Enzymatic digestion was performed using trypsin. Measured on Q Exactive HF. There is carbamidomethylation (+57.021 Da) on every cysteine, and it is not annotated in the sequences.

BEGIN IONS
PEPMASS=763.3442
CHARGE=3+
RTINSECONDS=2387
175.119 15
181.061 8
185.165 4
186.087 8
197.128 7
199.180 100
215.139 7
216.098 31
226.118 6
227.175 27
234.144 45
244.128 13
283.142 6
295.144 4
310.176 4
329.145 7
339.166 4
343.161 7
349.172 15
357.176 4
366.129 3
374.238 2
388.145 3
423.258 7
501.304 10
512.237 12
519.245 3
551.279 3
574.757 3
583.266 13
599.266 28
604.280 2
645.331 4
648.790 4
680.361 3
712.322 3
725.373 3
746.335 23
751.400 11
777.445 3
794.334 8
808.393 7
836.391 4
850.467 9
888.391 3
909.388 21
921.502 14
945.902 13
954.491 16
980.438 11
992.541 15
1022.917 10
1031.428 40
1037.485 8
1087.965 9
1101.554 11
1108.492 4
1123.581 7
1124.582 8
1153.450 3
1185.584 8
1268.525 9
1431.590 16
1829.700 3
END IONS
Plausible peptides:
1. IIGDNTDKYCQAYFSYDSK	secure
Chemical formula: C101H146N24O35S
Cleavages seen: 12 of 18
Observed mass: 2287.011 Da
Order not shown by the fragments: G3-N5, T6-K8, A12-Y13, S18-K19
Annotation:
199.180: a2
216.098: internal NT
227.175: b2
234.144: y2
244.128: internal DK
349.172: y3
366.129: internal SYD
388.145: internal GDNT
512.237: y4
599.266: y5
712.322: b7-NH3
746.335: y6
888.391: y14 2+
980.438: y8
1022.917: y17-NH3 2+
1031.428: y17 2+
1087.965: y18 2+
1108.492: y9
1268.525: y10
1431.590: y11